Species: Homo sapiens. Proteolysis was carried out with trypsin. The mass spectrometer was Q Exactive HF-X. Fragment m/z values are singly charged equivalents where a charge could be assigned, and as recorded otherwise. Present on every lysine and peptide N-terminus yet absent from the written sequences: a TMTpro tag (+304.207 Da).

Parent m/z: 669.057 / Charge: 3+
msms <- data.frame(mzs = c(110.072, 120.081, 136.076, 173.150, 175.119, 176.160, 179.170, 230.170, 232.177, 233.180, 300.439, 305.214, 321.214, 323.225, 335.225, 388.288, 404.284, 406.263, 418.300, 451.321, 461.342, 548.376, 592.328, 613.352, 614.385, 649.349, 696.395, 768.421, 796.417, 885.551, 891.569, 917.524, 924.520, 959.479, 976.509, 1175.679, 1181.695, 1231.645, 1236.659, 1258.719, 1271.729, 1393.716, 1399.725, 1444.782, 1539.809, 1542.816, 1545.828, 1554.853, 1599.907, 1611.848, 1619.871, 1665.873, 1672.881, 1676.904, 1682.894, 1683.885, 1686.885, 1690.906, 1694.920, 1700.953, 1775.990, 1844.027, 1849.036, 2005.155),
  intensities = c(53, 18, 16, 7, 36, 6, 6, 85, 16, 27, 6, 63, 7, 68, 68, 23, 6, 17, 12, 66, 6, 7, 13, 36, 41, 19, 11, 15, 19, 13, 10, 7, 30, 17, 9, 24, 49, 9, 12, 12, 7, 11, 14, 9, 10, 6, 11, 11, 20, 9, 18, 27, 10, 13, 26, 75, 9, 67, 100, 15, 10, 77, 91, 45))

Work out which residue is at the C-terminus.
Lysine (K)

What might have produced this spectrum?
TGEGFYKYK
Est. probability: 99%

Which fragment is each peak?
  451.321 y1
  305.214 whole tag
  2005.155 precursor
  614.385 y2
  1599.907 y8
  649.349 b4
  796.417 b5
  120.081 immonium F
  959.479 b6
  406.263 b1
  136.076 immonium Y
  768.421 a5
  592.328 b3
  1554.853 b8
  696.395 b7++

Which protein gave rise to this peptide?
Hydroxyacyl-coenzyme A dehydrogenase, mitochondrial (HADH, Q16836), residues 306 to 314.

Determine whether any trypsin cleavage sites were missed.
Number missed: 1, directly after K7.

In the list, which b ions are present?
b1, b3, b4, b5, b6, b7 and b8.